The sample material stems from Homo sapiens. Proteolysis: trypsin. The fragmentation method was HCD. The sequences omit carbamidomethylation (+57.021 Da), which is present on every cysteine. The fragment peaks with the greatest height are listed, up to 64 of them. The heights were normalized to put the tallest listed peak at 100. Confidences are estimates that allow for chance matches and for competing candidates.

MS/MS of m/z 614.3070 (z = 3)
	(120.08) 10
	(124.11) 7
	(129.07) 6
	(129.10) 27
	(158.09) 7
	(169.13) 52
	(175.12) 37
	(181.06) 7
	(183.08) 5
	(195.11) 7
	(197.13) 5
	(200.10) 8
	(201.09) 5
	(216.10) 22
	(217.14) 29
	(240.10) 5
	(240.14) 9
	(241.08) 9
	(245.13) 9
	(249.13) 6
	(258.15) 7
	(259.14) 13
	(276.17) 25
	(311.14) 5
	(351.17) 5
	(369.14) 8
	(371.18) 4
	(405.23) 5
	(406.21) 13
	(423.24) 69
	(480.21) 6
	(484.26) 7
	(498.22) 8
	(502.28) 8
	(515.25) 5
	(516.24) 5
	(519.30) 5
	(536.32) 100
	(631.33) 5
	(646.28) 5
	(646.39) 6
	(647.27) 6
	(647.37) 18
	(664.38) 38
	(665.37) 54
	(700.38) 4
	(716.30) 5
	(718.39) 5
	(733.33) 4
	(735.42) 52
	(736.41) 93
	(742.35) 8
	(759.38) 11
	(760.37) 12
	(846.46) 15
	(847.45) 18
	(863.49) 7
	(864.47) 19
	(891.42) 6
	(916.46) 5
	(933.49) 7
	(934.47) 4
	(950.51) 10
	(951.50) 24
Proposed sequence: LMKEEQMSQ(+0.98)AQLFTR - 70% / LMKEEQMSQAQ(+0.98)LFTR - 25%
Too few site-determining ions to place the modification firmly.
Source protein: Acyl-coenzyme A thioesterase THEM4 (THEM4, Q5T1C6)
Location: 99-113
Identified fragments for the leading candidate:
536.32  y4
423.24  y3
735.42  y6
664.38  y5
175.12  y1
217.14  a2
276.17  y2
951.50  y8
846.46  y7-H2O
406.21  y3-NH3
259.14  y2-NH3
759.38  b6
120.08  immonium F
245.13  b2
240.14  int. KE-H2O
742.35  b6-NH3
502.28  b4
200.10  int. AQ
158.09  y1-NH3
484.26  b4-H2O
258.15  int. KE
933.49  y8-H2O
249.13  int. FT
519.30  y4-NH3
718.39  y6-NH3
515.25  int. KEEQ
405.23  y3-H2O
201.09  int. Q(+0.98)A
934.47  y8-NH3